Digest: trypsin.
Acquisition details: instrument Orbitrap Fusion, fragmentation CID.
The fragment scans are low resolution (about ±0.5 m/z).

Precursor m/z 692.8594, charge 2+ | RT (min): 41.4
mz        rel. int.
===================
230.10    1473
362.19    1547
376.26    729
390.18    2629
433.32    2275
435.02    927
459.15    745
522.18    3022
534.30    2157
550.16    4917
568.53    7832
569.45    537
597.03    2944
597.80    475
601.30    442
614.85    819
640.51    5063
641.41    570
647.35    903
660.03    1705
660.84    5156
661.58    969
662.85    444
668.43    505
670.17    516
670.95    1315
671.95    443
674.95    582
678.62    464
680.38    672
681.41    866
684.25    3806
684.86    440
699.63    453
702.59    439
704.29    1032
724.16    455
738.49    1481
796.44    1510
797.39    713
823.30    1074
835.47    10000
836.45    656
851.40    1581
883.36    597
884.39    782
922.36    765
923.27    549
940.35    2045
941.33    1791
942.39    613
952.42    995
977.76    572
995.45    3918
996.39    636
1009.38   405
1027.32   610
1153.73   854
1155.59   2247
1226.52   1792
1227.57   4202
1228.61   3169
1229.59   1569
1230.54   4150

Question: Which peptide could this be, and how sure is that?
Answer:
* [+229.1629]-C[+57.0215]C[+57.0215]PGFTGK[+229.1629]	high

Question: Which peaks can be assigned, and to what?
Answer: 835.47 is y6, 550.16 is b2, 995.45 is y7, 684.25 is precursor-H2O++, 522.18 is a2, 390.18 is b1, 433.32 is y2, 534.30 is y3, 851.40 is b5, 362.19 is a1, 738.49 is y5, 704.29 is b4, 952.42 is b6, 647.35 is b3, 681.41 is y4, 376.26 is y1, 836.45 is y6 isotope, 996.39 is y7 isotope, 1009.38 is b7

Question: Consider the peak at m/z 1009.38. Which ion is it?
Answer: m/z: 1009.38 | Ion: b7 | Description: the first 7 residues (CCPGFTG), charge 1+

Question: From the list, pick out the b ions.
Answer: b1, b2, b3, b4, b5, b6 and b7.

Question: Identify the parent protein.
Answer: EMILIN-3 (EMILIN3, Q9NT22), residues 120 to 127.

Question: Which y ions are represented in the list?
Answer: y1, y2, y3, y4, y5, y6 and y7.